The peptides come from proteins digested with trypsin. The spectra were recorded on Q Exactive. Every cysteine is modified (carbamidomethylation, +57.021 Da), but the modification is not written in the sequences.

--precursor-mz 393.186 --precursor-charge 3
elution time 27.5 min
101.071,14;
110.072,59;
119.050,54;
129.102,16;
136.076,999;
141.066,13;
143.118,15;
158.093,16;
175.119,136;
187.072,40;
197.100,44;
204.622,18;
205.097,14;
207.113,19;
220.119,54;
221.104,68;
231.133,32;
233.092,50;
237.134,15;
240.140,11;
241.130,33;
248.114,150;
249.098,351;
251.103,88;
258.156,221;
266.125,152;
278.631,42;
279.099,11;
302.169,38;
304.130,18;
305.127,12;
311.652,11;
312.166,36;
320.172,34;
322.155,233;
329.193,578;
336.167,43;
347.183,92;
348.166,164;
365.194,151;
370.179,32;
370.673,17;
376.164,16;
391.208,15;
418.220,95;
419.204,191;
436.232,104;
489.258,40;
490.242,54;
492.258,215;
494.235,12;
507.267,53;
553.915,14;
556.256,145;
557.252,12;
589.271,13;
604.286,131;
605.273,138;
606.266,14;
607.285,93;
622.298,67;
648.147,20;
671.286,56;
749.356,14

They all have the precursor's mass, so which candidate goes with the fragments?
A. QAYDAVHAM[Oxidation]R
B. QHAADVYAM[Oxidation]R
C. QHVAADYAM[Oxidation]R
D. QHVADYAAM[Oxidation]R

C, i.e. QHVAADYAM[Oxidation]R.

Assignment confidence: almost certain
Explained peaks:
* 175.12 = y(1)
* 322.16 = y(2)
* 197.10 = y(3)²⁺
* 556.26 = y(4)
* 278.63 = y(4)²⁺
* 671.29 = y(5)
* 266.13 = b(2)
* 365.19 = b(3)
* 436.23 = b(4)
* 507.27 = b(5)
* 622.30 = b(6)
* 311.65 = b(6)²⁺
* 158.09 = y(1)-NH3
* 258.16 = y(2)-CH4SO
* 305.13 = y(2)-NH3
* 329.19 = y(3)-CH4SO
* 376.16 = y(3)-NH3
* 492.26 = y(4)-CH4SO
* 607.29 = y(5)-CH4SO
* 749.36 = y(7)-CH4SO
* 248.11 = b(2)-H2O
* 249.10 = b(2)-NH3
* 347.18 = b(3)-H2O
* 348.17 = b(3)-NH3
* 418.22 = b(4)-H2O
* 419.20 = b(4)-NH3
* 489.26 = b(5)-H2O
* 490.24 = b(5)-NH3
* 604.29 = b(6)-H2O
* 605.27 = b(6)-NH3
* 101.07 = a(1)
* 589.27 = parent²⁺
* 187.07 = internal-AD
* 237.13 = internal-HV
* 251.10 = internal-DY-CO
* 279.10 = internal-DY
* 110.07 = Imm-H
* 136.08 = Imm-Y